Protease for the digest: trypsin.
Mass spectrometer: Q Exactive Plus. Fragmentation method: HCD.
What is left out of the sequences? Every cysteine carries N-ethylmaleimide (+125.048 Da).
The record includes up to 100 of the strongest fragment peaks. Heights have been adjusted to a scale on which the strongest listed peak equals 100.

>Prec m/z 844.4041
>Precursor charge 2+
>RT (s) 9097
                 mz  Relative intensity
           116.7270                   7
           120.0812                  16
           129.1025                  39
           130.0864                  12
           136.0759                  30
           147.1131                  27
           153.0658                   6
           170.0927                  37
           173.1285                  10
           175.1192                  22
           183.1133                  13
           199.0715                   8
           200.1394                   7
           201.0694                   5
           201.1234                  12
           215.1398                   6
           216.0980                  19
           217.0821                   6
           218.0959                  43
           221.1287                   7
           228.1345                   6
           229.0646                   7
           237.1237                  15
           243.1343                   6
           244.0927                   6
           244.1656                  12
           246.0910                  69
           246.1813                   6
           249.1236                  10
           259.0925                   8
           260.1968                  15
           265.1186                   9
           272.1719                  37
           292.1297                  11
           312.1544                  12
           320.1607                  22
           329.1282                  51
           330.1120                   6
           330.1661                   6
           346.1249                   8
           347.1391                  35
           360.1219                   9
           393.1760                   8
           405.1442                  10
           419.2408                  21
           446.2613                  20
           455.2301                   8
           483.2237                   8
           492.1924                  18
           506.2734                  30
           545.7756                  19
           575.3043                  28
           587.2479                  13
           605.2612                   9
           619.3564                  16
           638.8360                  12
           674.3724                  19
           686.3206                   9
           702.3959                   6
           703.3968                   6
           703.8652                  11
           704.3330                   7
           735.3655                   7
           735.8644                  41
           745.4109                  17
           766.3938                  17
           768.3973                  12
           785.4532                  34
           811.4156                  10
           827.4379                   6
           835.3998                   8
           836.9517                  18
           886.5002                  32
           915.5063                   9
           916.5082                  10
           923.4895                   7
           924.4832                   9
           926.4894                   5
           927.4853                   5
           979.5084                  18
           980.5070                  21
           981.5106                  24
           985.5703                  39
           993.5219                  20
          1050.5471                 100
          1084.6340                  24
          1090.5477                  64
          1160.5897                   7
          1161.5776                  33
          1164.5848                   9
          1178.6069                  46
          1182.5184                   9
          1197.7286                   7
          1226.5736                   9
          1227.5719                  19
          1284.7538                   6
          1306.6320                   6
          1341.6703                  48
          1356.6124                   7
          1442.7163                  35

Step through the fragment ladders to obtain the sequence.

The precursor, m/z 844.4041 with charge state 2+, has neutral mass 1686.794 Da.

y series from the C-terminal end, starting value H2O + H+ (19.018):
y1 147.1131: +128.0953 = K
y2 260.1968: +113.0837 = L/I
y ion 446.2613: +186.0645 = tentatively W, or A + D, or E + G, order unknown
y ion 575.3043: +129.0430 = E
y ion 674.3724: +99.0681 = V
y ion 745.4109: +71.0385 = A
y ion 993.5219: +248.1110 = tentatively F + T, order unknown
y ion 1050.5471: +57.0252 = G
y ion 1178.6069: +128.0598 = Q
y ion 1341.6703: +163.0634 = Y
y ion 1442.7163: +101.0460 = T
Remainder from the last y ion to MH+: 245.08 = tentatively M + N, order unknown

b-ion series, N-terminus onward, starting at 1.007 (a proton):
b2 246.0910: +245.0837 = tentatively M + N, order unknown
b3 347.1391: +101.0481 = T

So far the sequence reads <gap 245.0837>TYQG<gap 248.1110>AVE<gap 186.0645>LK, with masses in place of the unread parts. L is written for L/I.

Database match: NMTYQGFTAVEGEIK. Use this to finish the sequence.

NM accounts for the 245.0837 gap (calc. 245.083).
FT accounts for the 248.1110 gap (calc. 248.116).
GE accounts for the 186.0645 gap (calc. 186.064).
Total: 1686.792 Da calculated, 1686.794 Da from the precursor.

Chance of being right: 99%
Identified fragments:
120.0812 → immonium F
129.1025 → y1-H2O
130.0864 → y1-NH3
136.0759 → immonium Y
147.1131 → y1
218.0959 → a2
229.0646 → b2-NH3
246.0910 → b2
260.1968 → y2
320.1607 → FTA internal
329.1282 → b3-H2O
330.1120 → b3-NH3
347.1391 → b3
393.1760 → TYQ internal
446.2613 → y4
492.1924 → b4-H2O
575.3043 → y5
674.3724 → y6
745.4109 → y7
835.3998 → prec-H2O++
993.5219 → y9
1050.5471 → y10
1160.5897 → y11-H2O
1161.5776 → y11-NH3
1178.6069 → y11
1341.6703 → y12
1442.7163 → y13
Further peaks fit a co-eluting peptide: TGMDSLVVTPISQAAAK (2+, m/z 844.95): b4 405.1442, b6 605.2612, b7 704.3330, y8 785.4532, y9 886.5002, y10 985.5703, y11 1084.6340, y12 1197.7286, y13 1284.7538